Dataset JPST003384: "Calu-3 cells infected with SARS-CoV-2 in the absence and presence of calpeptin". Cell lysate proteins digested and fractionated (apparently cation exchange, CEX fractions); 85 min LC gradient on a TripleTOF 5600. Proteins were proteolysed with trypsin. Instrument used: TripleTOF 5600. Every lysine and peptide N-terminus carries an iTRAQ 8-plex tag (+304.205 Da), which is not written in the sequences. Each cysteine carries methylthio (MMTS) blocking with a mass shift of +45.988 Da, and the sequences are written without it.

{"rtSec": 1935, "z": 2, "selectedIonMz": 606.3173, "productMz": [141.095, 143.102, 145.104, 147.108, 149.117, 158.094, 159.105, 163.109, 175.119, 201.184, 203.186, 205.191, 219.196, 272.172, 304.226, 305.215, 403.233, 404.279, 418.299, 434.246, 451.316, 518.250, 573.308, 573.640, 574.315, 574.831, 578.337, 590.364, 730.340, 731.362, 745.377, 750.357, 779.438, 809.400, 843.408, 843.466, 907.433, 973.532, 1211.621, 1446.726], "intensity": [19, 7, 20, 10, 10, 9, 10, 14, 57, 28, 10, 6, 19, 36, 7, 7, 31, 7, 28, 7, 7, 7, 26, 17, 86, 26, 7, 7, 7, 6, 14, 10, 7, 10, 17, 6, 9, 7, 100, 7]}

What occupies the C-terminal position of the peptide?
R = arginine.

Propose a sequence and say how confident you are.
LM(+15.99)EDLDR
Conf.: 99%

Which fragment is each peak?
1211.621 prec+ | 574.315 prec-CH4SO++ | 175.119 y1+ | 403.233 y3+ | 418.299 b1+ | 809.400 b4+ | 158.094 y1-NH3+ | 305.215 cleaved tag | 518.250 y4+ | 730.340 y6-CH4SO+